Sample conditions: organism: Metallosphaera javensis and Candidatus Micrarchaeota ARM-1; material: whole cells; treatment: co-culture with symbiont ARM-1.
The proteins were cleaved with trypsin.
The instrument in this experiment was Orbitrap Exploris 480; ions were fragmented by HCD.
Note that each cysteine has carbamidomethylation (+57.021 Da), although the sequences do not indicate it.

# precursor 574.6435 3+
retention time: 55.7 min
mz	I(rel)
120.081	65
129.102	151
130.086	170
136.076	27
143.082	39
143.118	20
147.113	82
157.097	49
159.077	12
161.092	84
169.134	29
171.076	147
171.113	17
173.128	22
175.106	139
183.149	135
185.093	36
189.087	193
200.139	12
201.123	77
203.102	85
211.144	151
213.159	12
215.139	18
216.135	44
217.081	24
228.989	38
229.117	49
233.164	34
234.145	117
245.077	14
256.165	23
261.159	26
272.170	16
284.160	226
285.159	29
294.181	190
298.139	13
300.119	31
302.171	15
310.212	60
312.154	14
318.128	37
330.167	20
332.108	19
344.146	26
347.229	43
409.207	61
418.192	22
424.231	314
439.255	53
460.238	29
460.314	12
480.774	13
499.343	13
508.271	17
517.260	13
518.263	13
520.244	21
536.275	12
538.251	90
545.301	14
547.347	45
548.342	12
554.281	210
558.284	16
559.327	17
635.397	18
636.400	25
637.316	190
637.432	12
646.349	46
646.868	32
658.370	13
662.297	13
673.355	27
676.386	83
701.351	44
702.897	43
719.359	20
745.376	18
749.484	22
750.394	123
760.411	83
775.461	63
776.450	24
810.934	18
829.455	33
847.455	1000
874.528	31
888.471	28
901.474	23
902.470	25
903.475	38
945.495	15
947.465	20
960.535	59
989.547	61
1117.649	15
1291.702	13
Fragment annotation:
147.113  y1 +K
234.145  y2 +S
347.229  y3 +L
460.314  y4 +L
547.347  y5 +S
676.386  y6 +E
775.461  y7 +V
874.528  y8 +V
989.547  y9 +D
1117.649  y10 +K
559.327  y10++
1291.702  y12 +SS
646.349  y12++
702.897  y13++ +L
760.411  y14++ +D
810.934  y15++ +T
203.102  b2 +TT
318.128  b3 +D
947.465  b9
129.102  y1-H2O
130.086  y1-NH3
216.135  y2-H2O
658.370  y6-H2O
185.093  b2-H2O
300.119  b3-H2O
175.106  a2
312.154  int TDL-H2O
330.167  int TDL
418.192  int SSKD
Candidates:
* TTDLSSKDVVESLLSK (99%)
Modifications: none | Molecular formula: C73H128N18O29 | Precursor mass error: -0.5 ppm | Backbone bonds with an ion: 14 of 15 | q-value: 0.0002 | Measured neutral mass: 1720.909 Da